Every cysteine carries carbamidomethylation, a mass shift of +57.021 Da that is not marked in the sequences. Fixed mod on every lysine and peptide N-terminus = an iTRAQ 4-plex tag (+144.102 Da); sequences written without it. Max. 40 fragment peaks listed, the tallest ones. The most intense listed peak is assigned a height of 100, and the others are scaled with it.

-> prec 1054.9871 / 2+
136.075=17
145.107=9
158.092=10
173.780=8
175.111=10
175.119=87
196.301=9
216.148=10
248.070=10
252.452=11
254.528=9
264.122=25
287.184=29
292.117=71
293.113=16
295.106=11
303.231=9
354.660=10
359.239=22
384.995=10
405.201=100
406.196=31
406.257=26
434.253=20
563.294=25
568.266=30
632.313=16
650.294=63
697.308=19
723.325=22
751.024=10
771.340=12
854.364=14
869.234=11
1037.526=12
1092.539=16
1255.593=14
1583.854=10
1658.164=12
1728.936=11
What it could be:
1. AAFECMYTLLDSCLDR	highly likely, 90%
Mods: only the fixed ones | Chemical formula: C87[13C]3H141N22[15N]O29S3 | Theoretical neutral mass: 2107.9499 Da | Bond coverage: 9 of 15 | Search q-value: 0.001 | Protein match: Cullin-associated NEDD8-dissociated protein 1 (Cand1, Q6ZQ38) | Taxon: Mus musculus | Stretches of unproven order: T8-D11, S12-D15
Fragment annotation: 175.119 = y1+ | 650.294 = y5+ | 1092.539 = y9+ | 1255.593 = y10+ | 216.148 = b1+ | 287.184 = b2+ | 434.253 = b3+ | 563.294 = b4+ | 723.325 = b5+ | 854.364 = b6+ | 158.092 = y1-NH3+ | 406.257 = a3+ | 248.070 = SC internal | 136.075 = Y immonium

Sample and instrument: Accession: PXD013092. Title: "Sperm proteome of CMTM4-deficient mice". This sample is of Mus musculus origin. The sample: material: sperm; itraq mix: Cmtm4 knockout and wild type. The sample was digested using trypsin. The data come from Q Exactive.